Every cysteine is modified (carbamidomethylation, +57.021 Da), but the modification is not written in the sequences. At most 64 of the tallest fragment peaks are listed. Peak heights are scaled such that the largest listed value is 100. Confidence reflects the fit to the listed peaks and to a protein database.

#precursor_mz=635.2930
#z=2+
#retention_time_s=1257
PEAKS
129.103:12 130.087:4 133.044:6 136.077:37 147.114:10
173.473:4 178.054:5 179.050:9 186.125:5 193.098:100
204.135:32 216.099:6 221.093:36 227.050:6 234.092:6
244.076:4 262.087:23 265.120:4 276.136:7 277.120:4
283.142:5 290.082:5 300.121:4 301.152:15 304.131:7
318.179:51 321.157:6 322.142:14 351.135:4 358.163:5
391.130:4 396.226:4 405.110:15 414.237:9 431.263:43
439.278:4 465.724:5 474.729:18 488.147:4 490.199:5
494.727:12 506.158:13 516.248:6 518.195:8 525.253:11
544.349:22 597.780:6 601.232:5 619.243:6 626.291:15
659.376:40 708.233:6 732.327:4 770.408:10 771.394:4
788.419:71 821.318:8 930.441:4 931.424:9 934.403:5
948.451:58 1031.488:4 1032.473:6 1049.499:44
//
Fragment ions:
129.10  y1-H2O
130.09  y1-NH3
133.04  imm. C(cam)
136.08  imm. Y
147.11  y1
186.13  y2-H2O
193.10  a2
204.14  y2
221.09  b2
234.09  internal-TC-CO
244.08  internal-TC-H2O
262.09  internal-TC
265.12  internal-YT
290.08  internal-CE
301.15  y3-NH3
304.13  b3-H2O
318.18  y3
322.14  b3
358.16  internal-EDI
391.13  internal-TCE
405.11  internal-CED
414.24  y4-NH3
431.26  y4
465.72  y8-H2O^2
474.73  y8^2
506.16  internal-TCED
516.25  y9-H2O^2
518.20  internal-CEDI
525.25  y9^2
544.35  y5
597.78  y10-H2O^2
626.29  parent-H2O^2
659.38  y6
708.23  b6-H2O
770.41  y7-H2O
771.39  y7-NH3
788.42  y7
821.32  b7-H2O
930.44  y8-H2O
931.42  y8-NH3
934.40  b8-H2O
948.45  y8
1031.49  y9-H2O
1032.47  y9-NH3
1049.50  y9
Candidate: GYTCEDILNGK, 99%
Modifications: only the fixed ones | Molecular formula: C53H84N14O20S | Calculated mass: 1268.5707 Da | Mass error: +0.6 ppm | Explained intensity: 89% | Precursor neutral mass: 1268.571 Da | Order not shown by the fragments: G1-Y2

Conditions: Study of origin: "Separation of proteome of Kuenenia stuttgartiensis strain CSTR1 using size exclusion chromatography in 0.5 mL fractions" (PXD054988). Sample: Candidatus Kuenenia stuttgartensis. Sample details: run type: fraction series; strain: CSTR1; material: cell extract; extract: size exclusion fraction F3 (0.5 mL); fraction: F3. Cleavage enzyme: trypsin. The fragmentation method was HCD, and the measurements were made on Orbitrap Fusion.